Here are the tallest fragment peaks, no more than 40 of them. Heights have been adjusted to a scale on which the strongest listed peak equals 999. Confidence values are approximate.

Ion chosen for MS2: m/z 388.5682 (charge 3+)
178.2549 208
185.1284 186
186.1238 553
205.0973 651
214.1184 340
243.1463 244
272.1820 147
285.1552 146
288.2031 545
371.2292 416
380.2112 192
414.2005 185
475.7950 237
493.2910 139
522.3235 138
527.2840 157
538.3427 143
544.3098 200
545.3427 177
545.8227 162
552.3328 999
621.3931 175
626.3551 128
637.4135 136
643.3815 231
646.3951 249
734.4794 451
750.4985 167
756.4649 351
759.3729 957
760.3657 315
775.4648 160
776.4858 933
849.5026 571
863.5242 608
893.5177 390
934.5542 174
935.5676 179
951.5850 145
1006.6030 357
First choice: NVAEIVIHIR
Reliability: very strong, 99%
Formula: C52H90N16O14 | Error: +0.5 ppm | Share of listed intensity explained: 48% | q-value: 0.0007 | Species: Homo sapiens
Identified fragments:
186.12	a2
214.12	b2
272.18	z2
285.16	b3
288.20	y2
414.20	b4
475.80	y8^2
522.32	z4
527.28	b5
538.34	y4
544.31	c5
621.39	z5
626.36	b6
637.41	y5
643.38	c6
734.48	z6
750.50	y6
756.46	c7
863.52	z7
893.52	c8
934.55	z8
935.57	z8+H
1006.60	c9

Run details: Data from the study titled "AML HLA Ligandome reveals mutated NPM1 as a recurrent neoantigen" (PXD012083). Species of origin: Homo sapiens. Experimental condition: clinical group: acute myeloid leukemia; extract: HLA-bound peptides (immunoprecipitation). Digestion: none; peptides measured without protease treatment. Fragmented using EThcD.